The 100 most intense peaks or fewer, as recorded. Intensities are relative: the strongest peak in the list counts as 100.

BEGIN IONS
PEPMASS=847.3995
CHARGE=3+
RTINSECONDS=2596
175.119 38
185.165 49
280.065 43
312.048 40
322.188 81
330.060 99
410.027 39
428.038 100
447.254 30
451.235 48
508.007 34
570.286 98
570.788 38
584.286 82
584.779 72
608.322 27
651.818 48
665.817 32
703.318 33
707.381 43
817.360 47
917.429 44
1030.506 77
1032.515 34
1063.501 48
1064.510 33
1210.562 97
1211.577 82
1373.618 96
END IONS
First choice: APRPGEVHGEHYFFVNHDEFR, 0.99
Elemental formula: C116H158N34O32
Theoretical neutral mass: 2539.1781 Da
Precursor error: -0.6 ppm
Intensity explained: 48%
Stretches of unproven order: A1-E6, H8-E10, F14-V15, H17-D18
Fragment matches: 175.12 [y1]; 322.19 [y2]; 451.24 [y3]; 584.29 [b11++]; 608.32 [b6]; 665.82 [b12++]; 703.32 [y5]; 707.38 [b7]; 817.36 [y6]; 1030.51 [b10]; 1063.50 [y8]; 1064.51 [y8 13C]; 1210.56 [y9]; 1373.62 [y10]

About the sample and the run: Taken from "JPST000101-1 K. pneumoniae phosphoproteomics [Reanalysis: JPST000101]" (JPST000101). This one is from Klebsiella pneumoniae. Recorded for this sample: extract: phosphopeptide enrichment. Proteins were subjected to digestion with trypsin. Spectra from TripleTOF 5600.